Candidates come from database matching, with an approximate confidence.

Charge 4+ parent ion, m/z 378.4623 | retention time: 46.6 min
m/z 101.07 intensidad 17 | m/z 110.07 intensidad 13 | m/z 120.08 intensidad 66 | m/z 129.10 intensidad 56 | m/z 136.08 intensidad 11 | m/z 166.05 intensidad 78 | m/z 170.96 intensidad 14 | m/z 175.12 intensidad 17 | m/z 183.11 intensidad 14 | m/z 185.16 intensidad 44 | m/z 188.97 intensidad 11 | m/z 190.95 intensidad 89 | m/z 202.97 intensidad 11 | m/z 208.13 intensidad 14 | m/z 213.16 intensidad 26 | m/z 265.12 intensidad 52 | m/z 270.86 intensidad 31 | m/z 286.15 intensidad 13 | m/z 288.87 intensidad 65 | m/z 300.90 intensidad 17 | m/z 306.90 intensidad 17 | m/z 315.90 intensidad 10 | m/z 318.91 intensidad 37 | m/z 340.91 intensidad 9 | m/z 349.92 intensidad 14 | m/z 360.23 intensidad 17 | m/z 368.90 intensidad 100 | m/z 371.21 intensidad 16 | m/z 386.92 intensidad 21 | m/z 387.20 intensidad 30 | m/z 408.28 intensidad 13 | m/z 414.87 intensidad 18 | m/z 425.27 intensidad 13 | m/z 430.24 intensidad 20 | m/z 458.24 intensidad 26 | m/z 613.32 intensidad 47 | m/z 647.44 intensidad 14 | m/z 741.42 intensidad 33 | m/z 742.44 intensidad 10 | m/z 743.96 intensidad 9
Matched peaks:
- 175.12: y1 +R
- 425.27: y3 +HI
- 613.32: y5 +GM
- 741.42: y6 +K
- 371.21: y6 2+
- 286.15: b2 +RE
- 387.20: b3 +T
- 458.24: b4 +A
- 430.24: a4
- 101.07: Q immonium
- 110.07: H immonium
Match: RETAQAIKGMHIR
Assignment confidence: near certain, 99%
Molecular formula: C63H111N23O18S; Error: +0.2 ppm; Matched intensity: 22%; Backbone bonds with an ion: 7 of 12; Species: Homo sapiens; Measured neutral mass: 1509.820 Da; Order taken from the database: R1-E2, Q5-I7, G9-M10, H11-I12

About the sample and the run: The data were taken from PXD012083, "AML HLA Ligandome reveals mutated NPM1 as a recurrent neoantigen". Organism(s): Homo sapiens. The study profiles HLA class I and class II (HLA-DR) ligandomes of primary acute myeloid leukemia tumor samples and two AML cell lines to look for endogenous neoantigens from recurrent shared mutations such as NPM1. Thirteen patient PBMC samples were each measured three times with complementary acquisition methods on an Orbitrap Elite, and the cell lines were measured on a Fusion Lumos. Recorded for this sample: material: peripheral blood mononuclear cells; clinical group: acute myeloid leukemia; extract: HLA-bound peptides (immunoprecipitation). The peptides went into the measurement without being digested by a protease. MS2 fragmentation method: HCD.